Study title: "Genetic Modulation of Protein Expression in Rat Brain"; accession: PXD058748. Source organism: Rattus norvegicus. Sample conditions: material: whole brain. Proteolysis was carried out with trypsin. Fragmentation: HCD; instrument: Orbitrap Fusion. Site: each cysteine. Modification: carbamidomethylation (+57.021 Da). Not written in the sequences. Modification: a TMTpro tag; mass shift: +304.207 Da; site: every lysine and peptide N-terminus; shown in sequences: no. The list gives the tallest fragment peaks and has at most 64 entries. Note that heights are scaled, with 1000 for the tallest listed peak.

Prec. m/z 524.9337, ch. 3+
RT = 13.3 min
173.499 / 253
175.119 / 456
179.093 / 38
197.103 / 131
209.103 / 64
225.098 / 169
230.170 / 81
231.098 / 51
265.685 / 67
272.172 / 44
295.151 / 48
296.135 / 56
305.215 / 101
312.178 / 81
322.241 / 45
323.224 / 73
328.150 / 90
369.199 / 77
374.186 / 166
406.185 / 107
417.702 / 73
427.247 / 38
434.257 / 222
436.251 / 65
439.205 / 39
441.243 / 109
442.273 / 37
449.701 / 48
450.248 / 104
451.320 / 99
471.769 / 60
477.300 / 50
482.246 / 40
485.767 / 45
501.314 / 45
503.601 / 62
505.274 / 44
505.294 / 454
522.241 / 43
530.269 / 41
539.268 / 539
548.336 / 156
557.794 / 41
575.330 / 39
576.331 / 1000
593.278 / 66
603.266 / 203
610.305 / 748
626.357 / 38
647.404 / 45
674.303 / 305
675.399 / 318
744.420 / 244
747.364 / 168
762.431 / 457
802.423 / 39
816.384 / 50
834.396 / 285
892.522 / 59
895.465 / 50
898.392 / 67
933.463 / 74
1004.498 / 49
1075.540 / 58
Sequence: EAAVSHAGSM(+15.99)HR
Match confidence: 0.99
Chemical formula: C58[13C]7H106N20[15N]2O21S; Theoretical neutral mass: 1571.7799 Da; Precursor error: -0.4 ppm; Taxon: Rattus norvegicus; Measured neutral mass: 1571.779 Da; Order taken from the database: G8-S9
What each peak is:
mz,ion
576.331,b(3)+
610.305,y(6)-CH4SO+
539.268,y(5)-CH4SO+
762.431,b(5)+
175.119,y(1)+
505.294,b(2)+
675.399,b(4)+
674.303,y(6)+
834.396,y(8)-CH4SO+
744.420,b(5)-H2O+
434.257,b(1)+
603.266,y(5)+
225.098,int(SH)
747.364,y(7)-CH4SO+
374.186,y(7)-CH4SO++
548.336,a(3)+
197.103,int(SH-CO)
441.243,b(6)-H2O++
406.185,y(7)++
450.248,b(6)++
305.215,whole tag
312.178,y(2)+
933.463,y(9)-CH4SO+
417.702,y(8)-CH4SO++
898.392,y(8)+
209.103,int(HA)
503.601,p-CH4SO+++
1075.540,y(11)-CH4SO+
296.135,int(SHA)
477.300,a(2)+
1004.498,y(10)-CH4SO+
295.151,y(2)-NH3+
449.701,y(8)++
485.767,b(7)++
647.404,a(4)+
505.274,b(8)-H2O++
557.794,b(9)++
482.246,y(4)-CH4SO+